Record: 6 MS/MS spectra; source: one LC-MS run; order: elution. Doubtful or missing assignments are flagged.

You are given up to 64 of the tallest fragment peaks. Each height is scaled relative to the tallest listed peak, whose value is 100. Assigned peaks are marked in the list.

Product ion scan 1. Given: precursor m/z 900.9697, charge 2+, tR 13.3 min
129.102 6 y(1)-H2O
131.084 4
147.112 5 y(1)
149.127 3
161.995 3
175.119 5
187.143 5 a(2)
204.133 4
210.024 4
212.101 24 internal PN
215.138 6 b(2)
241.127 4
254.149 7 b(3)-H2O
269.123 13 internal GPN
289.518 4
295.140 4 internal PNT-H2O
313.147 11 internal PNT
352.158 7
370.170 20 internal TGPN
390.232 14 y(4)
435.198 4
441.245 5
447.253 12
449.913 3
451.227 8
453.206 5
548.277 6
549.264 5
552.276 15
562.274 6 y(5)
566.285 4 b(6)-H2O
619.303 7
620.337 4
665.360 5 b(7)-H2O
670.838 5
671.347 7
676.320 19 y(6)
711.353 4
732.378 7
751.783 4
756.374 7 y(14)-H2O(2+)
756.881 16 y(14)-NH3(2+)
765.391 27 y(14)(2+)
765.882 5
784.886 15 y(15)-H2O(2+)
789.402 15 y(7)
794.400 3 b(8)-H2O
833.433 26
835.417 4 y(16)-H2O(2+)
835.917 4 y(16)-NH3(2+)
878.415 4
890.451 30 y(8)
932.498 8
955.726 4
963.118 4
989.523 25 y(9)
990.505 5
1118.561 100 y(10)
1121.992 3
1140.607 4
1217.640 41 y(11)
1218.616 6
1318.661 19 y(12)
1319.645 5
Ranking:
#1 ITGPNTVEVTLND(+57.02)GSVK	65%
#2 something else	35%

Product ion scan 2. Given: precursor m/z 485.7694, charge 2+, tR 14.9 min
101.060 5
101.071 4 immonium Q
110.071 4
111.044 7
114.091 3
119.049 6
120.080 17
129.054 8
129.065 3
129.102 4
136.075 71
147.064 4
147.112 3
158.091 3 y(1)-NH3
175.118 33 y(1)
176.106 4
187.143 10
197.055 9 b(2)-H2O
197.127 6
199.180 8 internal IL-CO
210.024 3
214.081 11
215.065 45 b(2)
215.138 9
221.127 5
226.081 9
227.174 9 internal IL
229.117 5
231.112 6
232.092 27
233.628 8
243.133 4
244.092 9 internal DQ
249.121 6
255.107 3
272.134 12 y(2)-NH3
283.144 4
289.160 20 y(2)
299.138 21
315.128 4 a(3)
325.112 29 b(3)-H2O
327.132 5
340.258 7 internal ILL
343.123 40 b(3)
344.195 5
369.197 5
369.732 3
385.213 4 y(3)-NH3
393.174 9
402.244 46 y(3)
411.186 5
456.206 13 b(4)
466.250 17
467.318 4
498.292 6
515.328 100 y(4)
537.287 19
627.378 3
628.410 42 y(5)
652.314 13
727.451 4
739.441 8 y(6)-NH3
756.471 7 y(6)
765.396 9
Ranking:
#1 (+27.99)-ADQILLNR	85%
#2 something else	15%
Calculated mass: 969.5243 Da | Bond coverage: 6 of 7 | Protein's organism: Dictyostelium discoideum

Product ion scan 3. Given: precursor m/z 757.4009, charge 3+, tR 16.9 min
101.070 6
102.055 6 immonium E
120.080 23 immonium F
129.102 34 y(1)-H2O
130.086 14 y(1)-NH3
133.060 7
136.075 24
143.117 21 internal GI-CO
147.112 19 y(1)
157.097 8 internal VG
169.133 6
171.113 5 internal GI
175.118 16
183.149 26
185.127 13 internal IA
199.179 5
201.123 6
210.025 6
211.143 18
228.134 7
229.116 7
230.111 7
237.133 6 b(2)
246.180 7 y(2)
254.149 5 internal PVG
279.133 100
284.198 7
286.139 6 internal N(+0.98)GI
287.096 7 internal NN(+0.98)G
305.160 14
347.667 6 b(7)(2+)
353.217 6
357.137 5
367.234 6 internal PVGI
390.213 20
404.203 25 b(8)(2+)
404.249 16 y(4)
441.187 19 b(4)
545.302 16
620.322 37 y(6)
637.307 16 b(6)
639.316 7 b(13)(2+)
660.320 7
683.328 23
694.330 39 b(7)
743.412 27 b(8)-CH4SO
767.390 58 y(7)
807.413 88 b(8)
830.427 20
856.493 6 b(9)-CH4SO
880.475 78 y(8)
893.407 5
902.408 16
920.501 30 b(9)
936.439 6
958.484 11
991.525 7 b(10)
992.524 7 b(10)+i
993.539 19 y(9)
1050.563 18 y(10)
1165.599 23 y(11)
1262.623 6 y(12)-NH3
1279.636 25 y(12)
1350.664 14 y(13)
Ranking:
#1 VHGM(+15.99)PVGIIANN(+0.98)GILFSESAVK	98%
Calculated mass: 2269.1777 Da | Bond coverage: 16 of 21 | Protein's organism: Dictyostelium discoideum

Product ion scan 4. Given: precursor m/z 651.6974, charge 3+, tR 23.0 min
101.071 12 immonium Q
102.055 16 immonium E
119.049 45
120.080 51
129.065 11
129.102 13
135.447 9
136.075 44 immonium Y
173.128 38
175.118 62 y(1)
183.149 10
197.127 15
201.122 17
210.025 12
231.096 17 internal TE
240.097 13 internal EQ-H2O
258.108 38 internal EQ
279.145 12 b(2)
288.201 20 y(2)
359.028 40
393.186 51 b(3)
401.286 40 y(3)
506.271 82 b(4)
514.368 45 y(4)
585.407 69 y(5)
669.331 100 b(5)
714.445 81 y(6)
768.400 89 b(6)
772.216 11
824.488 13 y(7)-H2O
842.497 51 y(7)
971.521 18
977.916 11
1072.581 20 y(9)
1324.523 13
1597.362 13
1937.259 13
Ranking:
#1 (+27.99)-IHNIYVLTEQEALLLR	90%
Calculated mass: 1952.0731 Da | Bond coverage: 13 of 15 | Protein's organism: Dictyostelium discoideum

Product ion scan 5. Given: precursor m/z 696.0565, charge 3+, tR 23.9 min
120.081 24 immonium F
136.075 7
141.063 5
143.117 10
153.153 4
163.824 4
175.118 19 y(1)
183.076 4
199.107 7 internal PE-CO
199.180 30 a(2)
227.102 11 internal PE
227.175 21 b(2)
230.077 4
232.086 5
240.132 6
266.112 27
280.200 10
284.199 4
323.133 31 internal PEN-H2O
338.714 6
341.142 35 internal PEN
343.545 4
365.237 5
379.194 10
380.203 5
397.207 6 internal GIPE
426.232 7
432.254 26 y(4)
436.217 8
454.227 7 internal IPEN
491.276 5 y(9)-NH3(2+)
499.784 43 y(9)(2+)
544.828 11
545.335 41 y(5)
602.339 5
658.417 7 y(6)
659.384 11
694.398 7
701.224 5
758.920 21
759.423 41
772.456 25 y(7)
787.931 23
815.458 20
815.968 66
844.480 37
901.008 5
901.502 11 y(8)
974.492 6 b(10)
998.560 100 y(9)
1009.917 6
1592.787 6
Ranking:
#1 LLVGGFGLC(+57.02)GIPENLISAVR selected as M+1	90%
Calculated mass: 2084.1452 Da | Bond coverage: 9 of 19 | Protein's organism: Dictyostelium discoideum

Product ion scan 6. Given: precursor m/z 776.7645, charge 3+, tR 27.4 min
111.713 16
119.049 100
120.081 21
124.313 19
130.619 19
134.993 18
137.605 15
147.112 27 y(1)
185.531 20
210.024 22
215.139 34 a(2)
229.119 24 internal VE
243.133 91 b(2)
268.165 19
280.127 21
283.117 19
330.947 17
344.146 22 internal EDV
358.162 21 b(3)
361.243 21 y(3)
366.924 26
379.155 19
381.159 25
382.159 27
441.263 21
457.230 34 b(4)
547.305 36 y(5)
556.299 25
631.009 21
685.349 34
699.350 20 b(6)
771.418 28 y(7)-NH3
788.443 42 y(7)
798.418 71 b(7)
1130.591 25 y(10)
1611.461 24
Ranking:
#1 IEDVELVIATLDNLQLGELTK selected as M+2	99%
Calculated mass: 2325.2679 Da | Bond coverage: 10 of 20 | Protein's organism: Dictyostelium discoideum

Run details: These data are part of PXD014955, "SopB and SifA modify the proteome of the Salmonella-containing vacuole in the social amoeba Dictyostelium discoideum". Species listed for the study: Dictyostelium discoideum and Salmonella enterica subsp. enterica serovar Typhimurium str. 14028S. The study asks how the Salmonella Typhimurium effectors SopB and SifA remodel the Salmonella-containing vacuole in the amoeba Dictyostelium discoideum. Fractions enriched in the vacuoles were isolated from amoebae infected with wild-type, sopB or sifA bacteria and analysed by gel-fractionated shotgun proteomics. Sample details: fraction: gel slice 5. Proteins were proteolysed with trypsin. For these measurements the instrument was Q Exactive and fragmentation was done by HCD.